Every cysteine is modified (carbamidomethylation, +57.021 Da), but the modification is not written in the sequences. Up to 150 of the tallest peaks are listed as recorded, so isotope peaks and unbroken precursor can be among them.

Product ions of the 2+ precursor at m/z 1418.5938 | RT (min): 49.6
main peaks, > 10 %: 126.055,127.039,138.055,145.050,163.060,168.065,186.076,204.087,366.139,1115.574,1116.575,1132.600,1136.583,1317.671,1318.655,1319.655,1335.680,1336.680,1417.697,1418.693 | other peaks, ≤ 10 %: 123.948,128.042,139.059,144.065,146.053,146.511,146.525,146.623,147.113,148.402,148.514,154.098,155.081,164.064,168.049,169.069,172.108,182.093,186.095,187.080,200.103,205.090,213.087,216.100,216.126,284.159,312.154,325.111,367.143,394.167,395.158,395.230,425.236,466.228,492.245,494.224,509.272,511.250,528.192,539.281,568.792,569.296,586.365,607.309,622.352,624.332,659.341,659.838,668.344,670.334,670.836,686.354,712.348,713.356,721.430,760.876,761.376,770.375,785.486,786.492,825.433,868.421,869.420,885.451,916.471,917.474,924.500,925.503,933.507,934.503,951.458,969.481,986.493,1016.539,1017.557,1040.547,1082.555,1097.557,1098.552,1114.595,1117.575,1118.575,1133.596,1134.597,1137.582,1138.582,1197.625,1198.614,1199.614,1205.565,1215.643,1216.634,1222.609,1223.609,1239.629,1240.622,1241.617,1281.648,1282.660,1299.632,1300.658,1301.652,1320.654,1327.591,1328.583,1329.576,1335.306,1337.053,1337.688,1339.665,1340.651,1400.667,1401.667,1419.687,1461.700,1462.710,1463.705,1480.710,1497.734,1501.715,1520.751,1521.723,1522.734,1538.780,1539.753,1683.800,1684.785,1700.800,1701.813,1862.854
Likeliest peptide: QAPDVLN(+1702.58)FTK with an M+1 precursor (90%)
Intensity explained: 49%
Bonds covered: 7 of 9
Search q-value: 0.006
From protein: Mucin-2 (Fcgbpl1, E9PVG8)
Position in protein: 213-222
Protein's organism: Mus musculus
Observed mass: 2835.173 Da (M+1 peak)
Residues whose order the peaks leave open: Q1-A2, P3-D4
Peaks accounted for: HexNAc fragment at 138.055, HexNAc fragment isotope at 139.059, HexNAc fragment at 144.065, HexNAc-2H2O at 168.065, HexNAc-2H2O isotope at 169.069, a2 at 172.108, b2-H2O at 182.093, HexNAc-H2O at 186.076, HexNAc-H2O isotope at 187.080, b2 at 200.103, HexNAc at 204.087, HexNAc isotope at 205.090, int. PD at 213.087, int. PDV at 312.154, HexHexNAc at 366.139, HexHexNAc isotope at 367.143, b4-NH3 at 395.158, y3 at 395.230, y4-NH3 at 492.245, b5-NH3 at 494.224, y4 at 509.272, Hex2HexNAc at 528.192, int. PDVLN at 539.281, b6-NH3 at 607.309, y5 at 622.352, b6 at 624.332, Y1^2 at 668.344, int. PDVLNF at 686.354, y6 at 721.430, b8-NH3 at 868.421, b8-NH3 isotope at 869.420, b8 at 885.451, y8-NH3 at 916.471, y8-NH3 isotope at 917.474, y8 at 933.507, y8 isotope at 934.503, b9-NH3 at 969.481, b9 at 986.493, Y0 at 1132.600, Y0 isotope at 1133.596, Y0 2nd isotope at 1134.597, Y1 at 1335.680, Y1 isotope at 1336.680, Y1 2nd isotope at 1337.688, Y2 at 1538.780, Y3 at 1700.800, Y3 isotope at 1701.813, Y4 at 1862.854

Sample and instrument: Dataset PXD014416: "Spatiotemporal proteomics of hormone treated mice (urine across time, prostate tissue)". organism=Mus musculus. Conditions of this sample: material: prostate; treatment: untreated; time: 8 weeks. Enzymatic digestion was performed using trypsin. Instrument used: Q Exactive. Fragmentation used: HCD.